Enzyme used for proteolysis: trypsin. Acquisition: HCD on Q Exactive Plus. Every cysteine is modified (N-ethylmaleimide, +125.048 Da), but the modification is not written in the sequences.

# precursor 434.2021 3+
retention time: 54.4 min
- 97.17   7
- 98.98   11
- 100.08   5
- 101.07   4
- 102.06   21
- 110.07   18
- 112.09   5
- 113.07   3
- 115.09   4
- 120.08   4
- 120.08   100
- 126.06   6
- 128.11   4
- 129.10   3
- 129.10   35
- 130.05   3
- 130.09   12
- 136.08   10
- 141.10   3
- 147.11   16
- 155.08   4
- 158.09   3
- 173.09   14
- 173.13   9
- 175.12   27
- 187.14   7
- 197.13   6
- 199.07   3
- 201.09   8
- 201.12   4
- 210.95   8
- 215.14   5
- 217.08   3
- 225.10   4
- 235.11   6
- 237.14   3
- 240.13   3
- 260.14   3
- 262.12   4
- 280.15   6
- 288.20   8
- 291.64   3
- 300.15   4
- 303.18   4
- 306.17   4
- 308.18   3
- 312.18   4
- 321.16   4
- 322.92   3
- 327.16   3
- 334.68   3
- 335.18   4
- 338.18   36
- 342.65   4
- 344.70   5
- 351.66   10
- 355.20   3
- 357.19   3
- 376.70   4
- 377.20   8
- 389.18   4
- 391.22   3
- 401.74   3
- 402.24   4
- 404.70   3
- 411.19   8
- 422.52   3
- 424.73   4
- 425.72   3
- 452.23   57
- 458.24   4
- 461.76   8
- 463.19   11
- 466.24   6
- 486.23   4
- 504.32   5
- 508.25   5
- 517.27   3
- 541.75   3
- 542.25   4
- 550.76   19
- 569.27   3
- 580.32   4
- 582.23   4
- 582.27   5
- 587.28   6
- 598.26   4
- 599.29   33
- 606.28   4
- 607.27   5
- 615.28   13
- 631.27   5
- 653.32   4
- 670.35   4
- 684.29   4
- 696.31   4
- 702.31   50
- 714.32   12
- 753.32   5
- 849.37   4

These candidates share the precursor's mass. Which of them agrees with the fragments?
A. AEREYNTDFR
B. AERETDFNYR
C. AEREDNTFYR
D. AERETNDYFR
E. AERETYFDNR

B, which is AERETDFNYR.

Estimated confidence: secure
Annotation: 102.06 (Imm-E) | 112.09 (Imm-R-NH3) | 120.08 (Imm-F) | 136.08 (Imm-Y) | 158.09 (y1-NH3) | 173.09 (a2) | 175.12 (y1) | 199.07 (TD-H2O internal) | 201.09 (b2) | 217.08 (TD internal) | 235.11 (b4-NH3++) | 262.12 (FN internal) | 291.64 (y4-NH3++) | 300.15 (y4++) | 321.16 (y2-NH3) | 338.18 (y2) | 342.65 (b6-H2O++) | 351.66 (b6++) | 357.19 (b3) | 452.23 (y3) | 458.24 (a4) | 486.23 (b4) | 541.75 (y8-H2O++) | 542.25 (y8-NH3++) | 550.76 (y8++) | 569.27 (b5-H2O) | 582.27 (y4-NH3) | 587.28 (b5) | 599.29 (y4) | 606.28 (y9-H2O++) | 615.28 (y9++) | 684.29 (b6-H2O) | 696.31 (y5-H2O) | 702.31 (b6) | 714.32 (y5) | 849.37 (b7)